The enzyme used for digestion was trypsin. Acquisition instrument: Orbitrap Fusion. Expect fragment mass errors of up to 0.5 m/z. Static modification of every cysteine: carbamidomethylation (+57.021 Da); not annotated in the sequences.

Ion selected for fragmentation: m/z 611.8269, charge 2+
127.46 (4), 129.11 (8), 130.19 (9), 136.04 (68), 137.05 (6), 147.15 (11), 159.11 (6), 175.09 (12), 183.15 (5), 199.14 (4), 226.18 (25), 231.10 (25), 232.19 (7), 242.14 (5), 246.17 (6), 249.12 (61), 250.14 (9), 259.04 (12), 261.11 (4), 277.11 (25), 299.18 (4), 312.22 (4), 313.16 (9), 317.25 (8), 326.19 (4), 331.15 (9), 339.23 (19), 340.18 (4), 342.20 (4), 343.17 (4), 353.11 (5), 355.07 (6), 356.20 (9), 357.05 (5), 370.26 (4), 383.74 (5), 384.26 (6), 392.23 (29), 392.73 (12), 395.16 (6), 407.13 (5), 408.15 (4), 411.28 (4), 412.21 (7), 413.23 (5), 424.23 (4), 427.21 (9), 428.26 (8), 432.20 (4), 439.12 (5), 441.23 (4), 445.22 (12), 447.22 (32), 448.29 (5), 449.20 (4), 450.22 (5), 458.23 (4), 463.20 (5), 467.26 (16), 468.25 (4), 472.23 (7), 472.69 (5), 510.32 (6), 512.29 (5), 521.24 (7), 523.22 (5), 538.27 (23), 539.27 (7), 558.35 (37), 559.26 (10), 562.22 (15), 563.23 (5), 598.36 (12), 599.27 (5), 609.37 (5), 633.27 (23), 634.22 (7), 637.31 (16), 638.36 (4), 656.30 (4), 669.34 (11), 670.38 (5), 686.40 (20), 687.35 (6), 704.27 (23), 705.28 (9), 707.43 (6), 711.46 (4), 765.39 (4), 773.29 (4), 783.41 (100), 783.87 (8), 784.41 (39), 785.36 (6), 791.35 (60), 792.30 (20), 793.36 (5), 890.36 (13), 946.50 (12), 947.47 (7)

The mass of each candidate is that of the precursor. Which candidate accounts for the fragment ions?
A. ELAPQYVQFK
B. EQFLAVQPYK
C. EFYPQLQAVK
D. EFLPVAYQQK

EFYPQLQAVK, choice C. Per candidate, the matched b and y ions number 6 for A, 6 for B, 10 for C and 4 for D.

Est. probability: 0.99
Fragment annotation:
  129.11 y1-18
  136.04 Imm-Y
  147.15 y1
  246.17 y2
  249.12 a2
  259.04 b2-18
  277.11 b2
  299.18 y3-18
  317.25 y3
  392.23 y7^2
  412.21 a3
  427.21 y4-18
  445.22 y4
  558.35 y5
  559.26 y5+i
  637.31 a5
  669.34 y6-17
  670.38 y6-17+i
  686.40 y6
  687.35 y6+i
  783.41 y7
  946.50 y8
  947.47 y8+i